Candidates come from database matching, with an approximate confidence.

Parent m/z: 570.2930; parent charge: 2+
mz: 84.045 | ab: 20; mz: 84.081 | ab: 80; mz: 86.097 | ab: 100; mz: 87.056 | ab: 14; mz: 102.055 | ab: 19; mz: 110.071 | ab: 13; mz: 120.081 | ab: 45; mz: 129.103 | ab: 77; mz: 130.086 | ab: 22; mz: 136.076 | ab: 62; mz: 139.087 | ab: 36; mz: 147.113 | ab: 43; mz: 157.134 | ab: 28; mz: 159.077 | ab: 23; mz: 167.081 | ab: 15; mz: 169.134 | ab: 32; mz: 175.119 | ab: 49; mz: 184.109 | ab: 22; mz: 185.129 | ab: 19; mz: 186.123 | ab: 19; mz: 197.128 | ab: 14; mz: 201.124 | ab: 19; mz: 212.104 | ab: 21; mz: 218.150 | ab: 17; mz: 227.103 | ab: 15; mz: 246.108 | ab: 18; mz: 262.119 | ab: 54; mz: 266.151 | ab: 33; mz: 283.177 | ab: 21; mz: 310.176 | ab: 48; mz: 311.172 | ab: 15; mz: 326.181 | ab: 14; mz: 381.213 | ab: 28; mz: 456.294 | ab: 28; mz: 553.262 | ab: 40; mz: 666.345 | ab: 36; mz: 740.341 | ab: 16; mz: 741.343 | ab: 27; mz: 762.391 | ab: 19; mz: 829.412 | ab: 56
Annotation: 84.08 immonium K-NH3 | 86.10 immonium L/I | 87.06 a1 | 129.10 y1-H2O | 130.09 y1-NH3 | 136.08 immonium Y | 147.11 y1 | 169.13 int PV-CO | 184.11 a2 | 197.13 int PV | 201.12 y2-NH3 | 212.10 b2 | 218.15 y2 | 283.18 a3 | 311.17 b3 | 381.21 y3 | 553.26 y5 | 666.35 y6 | 829.41 y7
Peptide: (+57.02)-GPVYIGDYAK
Assignment confidence: fair, 75%

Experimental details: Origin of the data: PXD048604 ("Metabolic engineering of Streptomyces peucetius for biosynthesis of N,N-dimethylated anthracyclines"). The sample originates from Streptomyces peucetius subsp. caesius. Protease: trypsin. Data were collected with HCD fragmentation on Q Exactive HF.